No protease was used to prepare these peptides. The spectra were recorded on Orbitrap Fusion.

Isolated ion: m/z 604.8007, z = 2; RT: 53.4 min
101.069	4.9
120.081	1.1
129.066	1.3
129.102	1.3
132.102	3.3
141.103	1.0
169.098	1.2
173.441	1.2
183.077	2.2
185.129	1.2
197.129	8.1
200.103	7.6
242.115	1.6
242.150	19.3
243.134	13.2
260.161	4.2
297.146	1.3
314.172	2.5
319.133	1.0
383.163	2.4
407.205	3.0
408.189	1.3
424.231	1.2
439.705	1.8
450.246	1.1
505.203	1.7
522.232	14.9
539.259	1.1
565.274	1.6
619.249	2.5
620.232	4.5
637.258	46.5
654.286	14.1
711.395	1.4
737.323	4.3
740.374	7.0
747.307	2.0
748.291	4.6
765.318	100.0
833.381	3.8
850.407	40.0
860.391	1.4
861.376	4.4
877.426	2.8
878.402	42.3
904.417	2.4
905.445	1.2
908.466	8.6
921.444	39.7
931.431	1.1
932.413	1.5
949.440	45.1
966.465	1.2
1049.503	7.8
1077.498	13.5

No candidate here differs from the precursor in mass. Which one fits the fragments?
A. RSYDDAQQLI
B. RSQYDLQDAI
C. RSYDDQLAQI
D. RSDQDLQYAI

Candidate C, RSYDDQLAQI. Matched b and y ion counts: 7 for A, 3 for B, 12 for C and 3 for D.

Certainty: near certain
Fragment annotation: 132.102 (y1); 260.161 (y2); 407.205 (b3); 522.232 (b4); 637.258 (b5); 319.133 (b5²⁺); 765.318 (b6); 383.163 (b6²⁺); 878.402 (b7); 439.705 (b7²⁺); 949.440 (b8); 1077.498 (b9); 242.150 (y2-H2O); 243.134 (y2-NH3); 314.172 (y3-NH3); 505.203 (b4-NH3); 619.249 (b5-H2O); 620.232 (b5-NH3); 747.307 (b6-H2O); 748.291 (b6-NH3); 860.391 (b7-H2O); 861.376 (b7-NH3); 931.431 (b8-H2O); 932.413 (b8-NH3); 737.323 (a6); 850.407 (a7); 921.444 (a8); 1049.503 (a9); 185.129 (LA internal); 200.103 (AQ internal)